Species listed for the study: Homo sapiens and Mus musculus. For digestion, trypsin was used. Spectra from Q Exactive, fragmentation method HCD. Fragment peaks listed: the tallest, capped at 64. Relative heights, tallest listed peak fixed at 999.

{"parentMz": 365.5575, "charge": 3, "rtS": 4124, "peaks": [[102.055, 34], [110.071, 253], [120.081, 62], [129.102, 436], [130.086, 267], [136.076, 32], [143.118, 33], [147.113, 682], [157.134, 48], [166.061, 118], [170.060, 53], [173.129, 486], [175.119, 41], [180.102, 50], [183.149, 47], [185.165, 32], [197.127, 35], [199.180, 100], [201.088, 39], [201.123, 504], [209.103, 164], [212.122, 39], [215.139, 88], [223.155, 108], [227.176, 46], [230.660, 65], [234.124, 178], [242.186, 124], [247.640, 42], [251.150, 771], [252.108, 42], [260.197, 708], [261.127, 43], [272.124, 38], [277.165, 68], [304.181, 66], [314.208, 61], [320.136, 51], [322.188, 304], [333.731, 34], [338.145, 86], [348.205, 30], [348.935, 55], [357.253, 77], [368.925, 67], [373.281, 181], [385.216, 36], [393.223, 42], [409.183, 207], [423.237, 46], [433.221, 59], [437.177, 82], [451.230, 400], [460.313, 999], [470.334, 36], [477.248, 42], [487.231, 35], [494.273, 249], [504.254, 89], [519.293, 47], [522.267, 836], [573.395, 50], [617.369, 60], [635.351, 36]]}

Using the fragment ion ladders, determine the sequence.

The precursor's neutral mass is 1093.651 Da, given m/z 365.5575 and charge 3+.

y series | from C-terminus | start H2O + H+ (19.018):
y1 147.113: +128.095 = K
y2 260.197: +113.084 = L/I
y3 373.281: +113.084 = L/I
y4 460.313: +87.032 = S
y5 573.395: +113.082 = L/I
What remains between the final y ion and the whole peptide (MH+)? 521.26 = an open gap

Reading the b ions from the N-terminus, with a proton (1.007) as the start:
b2 251.150: +250.143 = a gap that fits H + L/I (order open)
b3 322.188: +71.038 = A
b4 451.230: +129.042 = E
b5 522.267: +71.037 = A
b6 635.351: +113.084 = L/I

That gives [250.143]AEALSLLK; these steps do not settle the rest. Each L may be isoleucine.

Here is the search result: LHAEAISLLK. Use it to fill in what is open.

250.143 Da is LH, whose residues add up to 250.143.
Peptide mass: 1093.650 Da (calculated).

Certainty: 99%
Interpreted peaks: 147.113 y1 | 260.197 y2 | 373.281 y3 | 460.313 y4 | 230.660 y4²⁺ | 573.395 y5 | 251.150 b2 | 322.188 b3 | 451.230 b4 | 522.267 b5 | 635.351 b6 | 129.102 y1-H2O | 130.086 y1-NH3 | 242.186 y2-H2O | 314.208 y6-NH3²⁺ | 304.181 b3-H2O | 433.221 b4-H2O | 504.254 b5-H2O | 223.155 a2 | 423.237 a4 | 494.273 a5 | 173.129 internal IS-CO | 199.180 internal LL-CO | 201.088 internal AE | 201.123 internal IS | 209.103 internal HA | 227.176 internal LL | 272.124 internal AEA | 320.136 internal HAE-H2O | 338.145 internal HAE | 409.183 internal HAEA | 102.055 imm. E | 110.071 imm. H